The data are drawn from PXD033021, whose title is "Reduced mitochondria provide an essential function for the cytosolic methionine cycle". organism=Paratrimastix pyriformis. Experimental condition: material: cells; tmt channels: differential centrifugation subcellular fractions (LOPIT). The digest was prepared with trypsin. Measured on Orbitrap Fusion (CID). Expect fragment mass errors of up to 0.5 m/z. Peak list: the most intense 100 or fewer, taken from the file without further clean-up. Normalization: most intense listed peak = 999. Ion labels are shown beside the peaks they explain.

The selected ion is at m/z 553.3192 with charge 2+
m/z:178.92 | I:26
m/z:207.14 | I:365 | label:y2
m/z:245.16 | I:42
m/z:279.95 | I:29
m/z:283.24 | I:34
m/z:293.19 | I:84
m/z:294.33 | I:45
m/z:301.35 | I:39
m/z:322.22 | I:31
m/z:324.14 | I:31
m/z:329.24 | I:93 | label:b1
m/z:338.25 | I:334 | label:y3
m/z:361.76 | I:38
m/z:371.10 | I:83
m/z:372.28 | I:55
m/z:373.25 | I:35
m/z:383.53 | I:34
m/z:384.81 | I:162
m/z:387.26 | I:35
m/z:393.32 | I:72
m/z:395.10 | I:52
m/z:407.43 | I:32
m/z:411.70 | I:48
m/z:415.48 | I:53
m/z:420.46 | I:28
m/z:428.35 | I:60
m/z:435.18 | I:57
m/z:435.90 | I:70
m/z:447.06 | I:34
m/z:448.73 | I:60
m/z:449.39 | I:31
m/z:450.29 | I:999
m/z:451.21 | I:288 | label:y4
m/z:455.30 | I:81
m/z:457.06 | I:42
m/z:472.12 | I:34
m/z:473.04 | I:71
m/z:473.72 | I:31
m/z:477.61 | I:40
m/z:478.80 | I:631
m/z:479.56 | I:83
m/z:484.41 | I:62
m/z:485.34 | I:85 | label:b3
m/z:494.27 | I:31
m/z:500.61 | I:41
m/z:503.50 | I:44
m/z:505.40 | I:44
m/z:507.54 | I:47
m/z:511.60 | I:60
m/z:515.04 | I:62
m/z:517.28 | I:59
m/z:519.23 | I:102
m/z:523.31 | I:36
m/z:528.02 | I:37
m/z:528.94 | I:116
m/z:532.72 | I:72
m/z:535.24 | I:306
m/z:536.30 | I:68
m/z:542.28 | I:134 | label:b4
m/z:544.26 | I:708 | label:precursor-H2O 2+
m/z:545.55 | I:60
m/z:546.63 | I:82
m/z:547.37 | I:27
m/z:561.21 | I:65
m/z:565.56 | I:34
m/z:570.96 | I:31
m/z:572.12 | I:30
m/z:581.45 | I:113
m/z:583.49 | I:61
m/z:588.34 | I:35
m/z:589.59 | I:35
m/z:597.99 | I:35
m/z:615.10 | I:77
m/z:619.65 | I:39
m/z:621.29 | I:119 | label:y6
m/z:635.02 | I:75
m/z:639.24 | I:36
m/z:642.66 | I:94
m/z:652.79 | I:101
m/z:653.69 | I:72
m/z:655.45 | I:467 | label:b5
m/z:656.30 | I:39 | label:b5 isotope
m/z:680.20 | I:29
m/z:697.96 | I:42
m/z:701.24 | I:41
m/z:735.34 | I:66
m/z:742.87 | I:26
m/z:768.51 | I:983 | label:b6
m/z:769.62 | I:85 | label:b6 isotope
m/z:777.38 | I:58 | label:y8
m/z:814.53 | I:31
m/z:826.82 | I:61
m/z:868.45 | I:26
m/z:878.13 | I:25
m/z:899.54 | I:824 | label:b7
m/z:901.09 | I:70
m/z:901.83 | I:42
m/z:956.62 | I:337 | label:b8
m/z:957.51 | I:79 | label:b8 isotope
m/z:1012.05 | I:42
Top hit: [TMT6plex]-VGVGLLMGM, probability 99%
Mods: a TMT 6/10/11-plex tag on the N-terminus
Formula: C46[13C]4H89N10[15N]O12S2
Error: +0.0 ppm
Intensity explained: 45%
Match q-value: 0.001
Taxon: Paratrimastix pyriformis
Measured neutral mass: 1104.624 Da
Residues whose order the peaks leave open: G2-V3